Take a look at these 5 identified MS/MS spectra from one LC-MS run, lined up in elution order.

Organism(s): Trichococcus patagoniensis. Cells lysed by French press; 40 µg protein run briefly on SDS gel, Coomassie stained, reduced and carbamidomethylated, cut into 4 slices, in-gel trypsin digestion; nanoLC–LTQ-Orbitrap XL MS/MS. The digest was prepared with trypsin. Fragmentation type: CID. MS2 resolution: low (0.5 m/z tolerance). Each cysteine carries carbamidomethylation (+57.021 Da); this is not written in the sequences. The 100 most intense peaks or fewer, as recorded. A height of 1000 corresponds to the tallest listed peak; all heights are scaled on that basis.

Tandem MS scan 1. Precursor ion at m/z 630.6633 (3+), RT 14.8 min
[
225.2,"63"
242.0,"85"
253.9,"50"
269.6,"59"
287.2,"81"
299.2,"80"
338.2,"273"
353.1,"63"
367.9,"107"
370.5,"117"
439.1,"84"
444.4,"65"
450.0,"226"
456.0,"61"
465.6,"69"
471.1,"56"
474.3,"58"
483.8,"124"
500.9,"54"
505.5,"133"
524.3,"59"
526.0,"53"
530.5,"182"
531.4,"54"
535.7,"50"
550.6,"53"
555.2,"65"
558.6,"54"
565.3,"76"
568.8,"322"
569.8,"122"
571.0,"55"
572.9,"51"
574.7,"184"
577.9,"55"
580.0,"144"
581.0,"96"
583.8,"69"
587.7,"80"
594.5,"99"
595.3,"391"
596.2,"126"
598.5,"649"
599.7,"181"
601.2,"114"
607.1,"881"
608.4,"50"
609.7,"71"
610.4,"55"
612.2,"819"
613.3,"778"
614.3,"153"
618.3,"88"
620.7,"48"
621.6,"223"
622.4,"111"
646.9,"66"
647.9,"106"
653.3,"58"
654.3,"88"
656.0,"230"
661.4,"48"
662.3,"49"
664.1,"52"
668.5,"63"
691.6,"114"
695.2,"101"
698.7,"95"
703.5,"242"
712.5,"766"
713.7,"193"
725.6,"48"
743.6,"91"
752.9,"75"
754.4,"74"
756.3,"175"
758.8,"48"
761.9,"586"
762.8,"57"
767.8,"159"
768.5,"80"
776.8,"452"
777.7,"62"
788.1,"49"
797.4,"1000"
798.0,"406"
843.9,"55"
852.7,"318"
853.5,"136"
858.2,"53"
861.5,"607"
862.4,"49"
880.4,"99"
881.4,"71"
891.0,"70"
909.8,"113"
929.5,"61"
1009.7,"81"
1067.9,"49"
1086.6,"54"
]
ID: APQAVIDGEKQKGTEYR, 99%
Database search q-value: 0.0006
Protein match: Valine--tRNA ligase (valS, A0A2T5IR62)
Fragment matches:
y2 +YR 338.2
y10(2+) 598.5
y11(2+) +D 656.0
y13(2+) +VI 761.9
y14(2+) +A 797.4
y15(2+) +Q 861.5
y15(3+) 574.7
y16(2+) +P 909.8
y16(3+) 607.1
b7 695.2
b15(2+) 776.8
y8(2+) or b10(2+) 505.5
b14-18(2+) or y12-18(2+) 703.5
y12(2+) or b14(2+) 712.5
y8 or b10 1009.7

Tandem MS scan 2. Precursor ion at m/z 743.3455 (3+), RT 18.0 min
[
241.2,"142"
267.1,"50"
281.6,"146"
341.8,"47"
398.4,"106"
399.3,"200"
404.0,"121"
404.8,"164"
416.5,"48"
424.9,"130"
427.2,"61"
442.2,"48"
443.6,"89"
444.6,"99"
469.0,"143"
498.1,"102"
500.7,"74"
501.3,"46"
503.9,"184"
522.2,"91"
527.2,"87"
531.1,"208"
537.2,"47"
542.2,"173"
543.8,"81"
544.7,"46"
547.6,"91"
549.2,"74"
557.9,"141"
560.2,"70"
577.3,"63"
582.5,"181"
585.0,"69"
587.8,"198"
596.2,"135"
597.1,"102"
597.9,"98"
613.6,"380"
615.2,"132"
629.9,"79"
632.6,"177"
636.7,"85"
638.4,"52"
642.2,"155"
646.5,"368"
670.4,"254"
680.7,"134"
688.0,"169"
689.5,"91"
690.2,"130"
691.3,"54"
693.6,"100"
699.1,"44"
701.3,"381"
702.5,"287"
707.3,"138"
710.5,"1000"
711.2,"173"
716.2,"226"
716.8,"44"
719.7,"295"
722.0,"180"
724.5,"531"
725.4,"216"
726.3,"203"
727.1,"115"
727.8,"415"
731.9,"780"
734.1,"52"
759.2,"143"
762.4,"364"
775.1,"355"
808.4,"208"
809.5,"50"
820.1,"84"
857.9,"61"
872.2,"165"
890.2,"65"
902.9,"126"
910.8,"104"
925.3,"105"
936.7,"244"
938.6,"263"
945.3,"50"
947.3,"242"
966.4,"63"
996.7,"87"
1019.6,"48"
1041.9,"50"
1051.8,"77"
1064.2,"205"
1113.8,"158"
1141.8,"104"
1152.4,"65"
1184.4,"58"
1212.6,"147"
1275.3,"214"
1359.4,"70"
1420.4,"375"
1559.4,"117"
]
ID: M[Oxidation]QQNQEQNFQQPPAPEAAR, 99%
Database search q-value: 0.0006
Protein match: ATP-dependent Clp protease ATP-binding subunit ClpE (C8U37_10190, A0A2T5IR01)
Fragment matches:
y7 711.2
y8 +P 808.4
y8(2+) 404.8
y9(2+) +Q 469.0
y13(2+) 727.8
b3 +M[Oxidation]QQ 404.0
b6 +NQE 775.1
b10(2+) 646.5
b11 +Q 1420.4
b11(2+) 710.5
b12(2+) +P 759.2
y6-18 596.2
b16-18(2+) 947.3
y8 13C 809.5

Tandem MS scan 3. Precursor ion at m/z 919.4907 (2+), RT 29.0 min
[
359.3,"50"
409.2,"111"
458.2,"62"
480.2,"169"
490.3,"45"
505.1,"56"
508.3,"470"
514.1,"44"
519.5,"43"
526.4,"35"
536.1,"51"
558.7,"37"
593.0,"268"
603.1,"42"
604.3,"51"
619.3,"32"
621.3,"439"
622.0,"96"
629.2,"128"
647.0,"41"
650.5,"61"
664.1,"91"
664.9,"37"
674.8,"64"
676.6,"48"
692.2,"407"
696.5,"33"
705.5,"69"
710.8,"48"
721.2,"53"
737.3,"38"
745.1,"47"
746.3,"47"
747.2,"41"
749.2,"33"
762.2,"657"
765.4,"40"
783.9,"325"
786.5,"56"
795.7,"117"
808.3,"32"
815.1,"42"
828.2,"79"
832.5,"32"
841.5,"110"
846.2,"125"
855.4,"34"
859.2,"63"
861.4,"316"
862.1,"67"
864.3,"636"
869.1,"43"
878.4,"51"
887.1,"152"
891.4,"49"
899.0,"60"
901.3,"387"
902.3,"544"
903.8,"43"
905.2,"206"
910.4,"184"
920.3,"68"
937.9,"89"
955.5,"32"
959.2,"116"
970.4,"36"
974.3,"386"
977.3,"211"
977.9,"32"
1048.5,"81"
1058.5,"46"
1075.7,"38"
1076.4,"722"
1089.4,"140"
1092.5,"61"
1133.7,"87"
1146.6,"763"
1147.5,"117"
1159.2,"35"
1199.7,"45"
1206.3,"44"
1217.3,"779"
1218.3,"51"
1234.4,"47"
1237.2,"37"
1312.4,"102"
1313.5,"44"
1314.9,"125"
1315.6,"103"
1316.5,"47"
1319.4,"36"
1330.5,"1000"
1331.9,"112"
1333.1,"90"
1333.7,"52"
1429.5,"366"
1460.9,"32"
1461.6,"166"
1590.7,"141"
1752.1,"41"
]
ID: VGDHVIAGDIVGTVQETK, 99%
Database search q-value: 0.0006
Protein match: V-type ATP synthase alpha chain (atpA, A0A2T5IRF4)
Fragment matches:
y4 505.1
y5 +V 604.3
y7 +GT 762.2
y8 +V 861.4
y9 +I 974.3
y10 +D 1089.4
y11 +G 1146.6
y12 +A 1217.3
y13 +I 1330.5
y14 +V 1429.5
y15(2+) +H 783.9
y16(2+) +D 841.5
b4 409.2
b5 +V 508.3
b6 +I 621.3
b7 +A 692.2
b8 +G 749.2
b9 +D 864.3
b10 +I 977.3
b11 +V 1076.4
b12 +G 1133.7
b13 +T 1234.4
b14 +V 1333.7
b15 +Q 1461.6
b16 +E 1590.7
b16(2+) 795.7
y13-18 1312.4
b6-18 603.1
b9-18 846.2
b10-18 959.2
b11-18 1058.5
b14-18 1315.6
a6 593.0
a7 664.1
a8 721.2
a5 or b10-18(2+) 480.2
p-18(2+) 910.4
y11 13C 1147.5
y12 13C 1218.3
b14-18 13C 1316.5

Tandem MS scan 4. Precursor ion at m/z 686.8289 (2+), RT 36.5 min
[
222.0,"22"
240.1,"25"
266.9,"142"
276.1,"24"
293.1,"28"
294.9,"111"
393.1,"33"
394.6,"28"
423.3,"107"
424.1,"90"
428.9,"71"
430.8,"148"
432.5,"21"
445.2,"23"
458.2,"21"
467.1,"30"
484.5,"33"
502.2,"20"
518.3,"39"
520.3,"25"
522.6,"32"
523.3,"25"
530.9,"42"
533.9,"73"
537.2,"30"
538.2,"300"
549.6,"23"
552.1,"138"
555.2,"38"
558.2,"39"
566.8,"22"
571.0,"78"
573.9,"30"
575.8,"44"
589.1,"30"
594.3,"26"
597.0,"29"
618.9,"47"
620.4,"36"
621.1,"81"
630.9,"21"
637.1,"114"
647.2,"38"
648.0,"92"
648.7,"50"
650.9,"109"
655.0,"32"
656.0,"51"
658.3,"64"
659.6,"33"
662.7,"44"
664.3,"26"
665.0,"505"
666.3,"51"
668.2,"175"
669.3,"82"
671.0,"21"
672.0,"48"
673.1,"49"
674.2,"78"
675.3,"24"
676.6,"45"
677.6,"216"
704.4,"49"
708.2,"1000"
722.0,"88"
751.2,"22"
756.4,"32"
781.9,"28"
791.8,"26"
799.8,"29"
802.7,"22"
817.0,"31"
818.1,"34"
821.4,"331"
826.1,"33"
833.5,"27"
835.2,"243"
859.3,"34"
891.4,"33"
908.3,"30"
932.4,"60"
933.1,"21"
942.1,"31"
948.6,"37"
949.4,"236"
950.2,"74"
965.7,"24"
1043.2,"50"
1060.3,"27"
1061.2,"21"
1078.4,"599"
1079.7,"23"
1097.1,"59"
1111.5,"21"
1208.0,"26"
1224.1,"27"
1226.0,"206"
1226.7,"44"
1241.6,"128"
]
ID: MYEQLGLDFEK, 99%
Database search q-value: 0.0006
Protein match: Methionine--tRNA ligase (metG, A0A2T5IPC9)
Fragment matches:
y2 +EK 276.1
y3 +F 423.3
y4 +D 538.2
y5 +L 650.9
y6 +G 708.2
y7 +L 821.4
y8 +Q 949.4
y9 +E 1078.4
y10 +Y 1241.6
y10(2+) 621.1
b2 +MY 294.9
b4 +EQ 552.1
b5 +L 665.0
b6 +G 722.0
b7 +L 835.2
b5-18 647.2
b5-17 648.0
a2 266.9
a5 637.1
p-18(2+) 677.6

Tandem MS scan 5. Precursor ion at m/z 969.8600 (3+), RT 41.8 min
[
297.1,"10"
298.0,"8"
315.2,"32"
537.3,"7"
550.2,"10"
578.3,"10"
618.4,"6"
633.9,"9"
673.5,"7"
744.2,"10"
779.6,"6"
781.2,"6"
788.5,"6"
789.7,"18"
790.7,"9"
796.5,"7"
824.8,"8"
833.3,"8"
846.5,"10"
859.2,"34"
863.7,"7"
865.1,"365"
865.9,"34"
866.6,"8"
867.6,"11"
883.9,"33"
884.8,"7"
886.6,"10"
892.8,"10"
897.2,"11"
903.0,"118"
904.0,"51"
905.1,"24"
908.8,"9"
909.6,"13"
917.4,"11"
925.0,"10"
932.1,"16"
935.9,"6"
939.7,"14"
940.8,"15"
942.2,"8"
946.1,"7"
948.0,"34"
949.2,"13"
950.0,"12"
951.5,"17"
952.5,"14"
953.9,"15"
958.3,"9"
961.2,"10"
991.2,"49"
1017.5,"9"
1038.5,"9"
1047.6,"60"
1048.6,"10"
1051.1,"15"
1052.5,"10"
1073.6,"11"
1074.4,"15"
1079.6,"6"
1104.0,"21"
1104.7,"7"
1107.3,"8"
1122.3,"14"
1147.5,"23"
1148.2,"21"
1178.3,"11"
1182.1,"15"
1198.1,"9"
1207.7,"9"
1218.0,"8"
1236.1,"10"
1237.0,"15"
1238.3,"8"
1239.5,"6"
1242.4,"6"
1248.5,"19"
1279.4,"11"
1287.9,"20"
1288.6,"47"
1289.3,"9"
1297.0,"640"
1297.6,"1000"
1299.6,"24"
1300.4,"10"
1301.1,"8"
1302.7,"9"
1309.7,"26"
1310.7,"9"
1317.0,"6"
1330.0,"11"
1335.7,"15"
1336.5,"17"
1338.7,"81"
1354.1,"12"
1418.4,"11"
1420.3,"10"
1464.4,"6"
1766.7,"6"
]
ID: NSIPTTSILTITSNVVYGKKTGSTPDGR, 90%
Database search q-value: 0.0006
Protein match: Formate acetyltransferase (C8U37_10827, A0A2T5IKY9)
Fragment matches:
y17(2+) 883.9
y19(2+) +TI 991.2
y20(2+) +L 1047.6
y21(2+) +I 1104.0
y22(2+) +S 1147.5
y25(2+) +PTT 1297.6
y25(3+) 865.1
b3 +NSI 315.2
b26(2+) 1338.7
b17(2+) or y26(3+) 903.0